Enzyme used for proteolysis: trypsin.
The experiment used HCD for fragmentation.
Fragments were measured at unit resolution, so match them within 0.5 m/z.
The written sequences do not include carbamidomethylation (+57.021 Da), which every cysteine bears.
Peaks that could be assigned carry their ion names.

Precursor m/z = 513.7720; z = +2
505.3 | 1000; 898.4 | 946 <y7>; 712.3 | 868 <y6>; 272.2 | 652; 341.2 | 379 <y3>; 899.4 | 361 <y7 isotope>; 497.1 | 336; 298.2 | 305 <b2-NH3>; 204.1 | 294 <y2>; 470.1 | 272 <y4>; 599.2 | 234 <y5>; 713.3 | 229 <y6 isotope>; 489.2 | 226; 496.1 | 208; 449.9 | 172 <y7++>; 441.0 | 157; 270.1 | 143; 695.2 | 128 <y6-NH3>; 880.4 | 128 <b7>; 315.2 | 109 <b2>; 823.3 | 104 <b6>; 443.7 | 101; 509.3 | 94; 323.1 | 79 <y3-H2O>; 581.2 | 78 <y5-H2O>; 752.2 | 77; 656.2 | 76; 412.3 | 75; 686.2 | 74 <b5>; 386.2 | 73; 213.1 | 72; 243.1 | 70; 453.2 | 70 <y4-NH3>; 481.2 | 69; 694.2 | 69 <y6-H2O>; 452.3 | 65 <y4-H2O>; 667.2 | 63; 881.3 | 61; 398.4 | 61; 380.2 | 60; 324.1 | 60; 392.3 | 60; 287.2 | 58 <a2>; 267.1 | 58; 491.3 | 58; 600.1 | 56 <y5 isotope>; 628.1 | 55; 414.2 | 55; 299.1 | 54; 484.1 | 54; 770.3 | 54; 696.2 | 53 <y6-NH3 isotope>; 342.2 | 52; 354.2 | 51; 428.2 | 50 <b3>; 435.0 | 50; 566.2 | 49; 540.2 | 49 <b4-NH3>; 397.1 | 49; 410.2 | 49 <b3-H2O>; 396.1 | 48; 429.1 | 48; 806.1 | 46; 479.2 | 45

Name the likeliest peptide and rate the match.
- KWLEEHGK (99%)

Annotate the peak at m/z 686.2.
It is b5 at m/z 686.2: the first 5 residues (KWLEE), charge 1+.

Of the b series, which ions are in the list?
b2, b3, b5, b6 and b7.

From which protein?
Uncharacterized protein YusI (yusI, O32175), residues 19 to 26.

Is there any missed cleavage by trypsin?
The enzyme failed to cut after K1, giving a count of 1.